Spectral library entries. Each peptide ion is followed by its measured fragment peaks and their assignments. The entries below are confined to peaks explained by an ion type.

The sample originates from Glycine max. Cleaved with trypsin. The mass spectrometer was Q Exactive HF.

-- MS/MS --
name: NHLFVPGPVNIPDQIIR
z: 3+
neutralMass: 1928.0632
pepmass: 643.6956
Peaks
155.081:0.05 PG internal
169.133:0.11 VP-CO internal
175.119:0.10 y1
197.128:0.03 VP internal
213.087:0.03 PD internal
235.083:0.07 b2-NH3
252.109:0.24 b2
288.202:0.03 y2
311.171:0.10 PVN internal
341.145:0.11 PDQ internal
348.164:0.03 b3-NH3
351.204:0.05 VPGP internal
365.193:0.23 b3
368.191:0.03 GPVN internal
371.216:0.09 y6^2
383.203:0.03 b7^2
431.733:0.03 b8^2
454.228:0.05 IPDQ internal
465.246:0.16 PGPVN internal
495.234:0.04 b4-NH3
512.261:0.26 b4
529.346:0.28 y4
578.330:0.11 PGPVNI internal
583.333:0.06 a5
594.303:0.05 b5-NH3
611.329:0.47 b5
724.400:0.04 y6-NH3
741.424:1.00 y6
765.404:0.33 b7
854.508:0.08 y7
961.524:0.03 b9
968.551:0.21 y8
1075.567:0.06 b10
ID confidence: firm

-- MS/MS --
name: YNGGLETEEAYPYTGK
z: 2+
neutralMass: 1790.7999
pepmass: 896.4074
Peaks
129.102:0.07 y1-H2O
130.086:0.02 y1-NH3
136.076:0.54 immonium Y
143.117:0.02 GL-CO internal
147.113:0.07 y1
171.113:0.02 GL internal
172.071:0.08 NG internal
186.124:0.02 y2-H2O
204.134:0.14 y2
228.134:0.05 GGL internal
229.093:0.14 NGG internal
231.098:0.02 ET internal
233.128:0.06 YP-CO internal
250.119:0.04 a2
261.087:0.05 b2-NH3
261.125:0.07 YP internal
278.114:0.15 b2
287.171:0.04 y3-H2O
305.182:0.33 y3
330.132:0.02 EEA internal
335.134:0.05 b3
342.177:0.06 NGGL internal
362.171:0.10 PYT internal
375.128:0.12 b4-NH3
392.158:0.05 b4
419.194:0.04 PYTG internal
431.179:0.02 TEEA internal
468.246:0.08 y4
547.286:0.09 y5-H2O
565.297:1.00 y5
617.259:0.02 b6-NH3
710.351:0.02 y6-H2O
728.363:0.16 y6
799.402:0.09 y7
928.443:0.06 y8
1057.483:0.06 y9
1158.527:0.10 y10
1287.577:0.09 y11
ID confidence: firm

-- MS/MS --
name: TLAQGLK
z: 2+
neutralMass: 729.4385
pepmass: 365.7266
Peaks
74.061:0.21 a1
84.045:0.07 immonium Q-NH3
84.081:0.06 immonium K-NH3
86.097:0.40 immonium L/I
101.071:0.14 immonium Q
129.102:0.09 y1-H2O
130.086:0.05 y1-NH3
143.118:0.07 GL-CO internal
147.113:0.12 y1
157.133:0.04 LA-CO internal
171.113:0.01 GL internal
185.129:0.02 LA internal
186.087:0.01 QG internal
187.144:1.00 a2
197.128:0.02 b2-H2O
200.103:0.07 AQ internal
215.139:0.10 b2
257.124:0.16 AQG internal
260.197:0.04 y2
299.172:0.02 QGL internal
317.218:0.13 y3
370.208:0.04 LAQG internal
427.264:0.02 y4-H2O
428.249:0.05 y4-NH3
445.277:0.04 y4
516.314:0.38 y5
629.397:0.04 y6
ID confidence: firm

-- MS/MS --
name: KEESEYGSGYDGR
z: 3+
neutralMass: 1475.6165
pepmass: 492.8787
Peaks
102.056:0.07 immonium E
112.087:0.01 immonium R-NH3
117.066:0.05 GS-CO internal
127.051:0.01 GS-H2O internal
136.076:1.00 immonium Y
145.061:0.05 GS internal
158.092:0.08 y1-NH3
175.119:0.09 y1
215.114:0.02 y2-NH3
217.083:0.01 ES internal
232.140:0.35 y2
240.134:0.05 b2-H2O
247.109:0.02 y4-NH3^2
258.144:0.02 b2
330.139:0.02 y3-NH3
347.167:0.19 y3
387.188:0.02 b3
510.233:0.09 y4
567.251:0.16 y5
575.266:0.02 a5
585.251:0.04 b5-H2O
603.261:0.14 b5
654.283:0.10 y6
693.291:0.06 y7-H2O
711.305:0.12 y7
856.355:0.02 y8-H2O
ID confidence: firm

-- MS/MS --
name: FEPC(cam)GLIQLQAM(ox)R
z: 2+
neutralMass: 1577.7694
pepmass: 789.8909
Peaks
120.081:0.89 immonium F
175.119:0.22 y1
249.123:0.79 a2
277.118:0.35 b2
315.111:0.78 PC(cam)G internal
329.193:0.16 y3-CH4SO
331.143:0.36 C(cam)GL internal
393.192:0.33 y3
428.196:1.00 PC(cam)GL internal
457.251:0.20 y4-CH4SO
521.250:0.40 y4
541.278:0.28 PC(cam)GLI internal
570.333:0.23 y5-CH4SO
619.837:0.42 y11-CH4SO^2
634.334:0.45 y5
651.836:0.66 y11^2
652.338:0.69 y11^2 M+1
669.339:0.15 PC(cam)GLIQ internal
698.391:0.67 y6-CH4SO
762.391:0.74 y6
811.478:0.84 y7-CH4SO
875.474:0.61 y7
924.566:0.11 y8-CH4SO
981.584:0.89 y9-CH4SO
988.558:0.13 y8
1045.583:0.48 y9
1141.614:0.43 y10-CH4SO
1205.613:0.31 y10
1238.669:0.73 y11-CH4SO
1302.662:0.24 y11
ID confidence: firm

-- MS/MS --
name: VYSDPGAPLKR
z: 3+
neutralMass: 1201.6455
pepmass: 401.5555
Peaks
84.081:0.10 immonium K-NH3
86.097:0.60 immonium L/I
88.040:0.04 immonium D
127.087:0.04 PG-CO internal
136.076:1.00 immonium Y
155.081:0.15 PG internal
175.071:0.05 SD-CO internal
175.119:0.24 y1
185.092:0.03 DP-CO internal
200.139:0.12 y3-NH3^2
203.067:0.05 SD internal
213.087:0.02 DP internal
223.107:0.05 YS-CO internal
226.118:0.14 PGA internal
235.144:0.28 a2
251.102:0.03 YS internal
257.179:0.03 y4^2
263.138:0.04 b2
369.734:0.51 y7^2
416.298:0.04 y3
496.322:0.04 y4-NH3
513.350:0.32 y4
584.387:0.07 y5
641.409:0.27 y6
738.460:0.32 y7
ID confidence: firm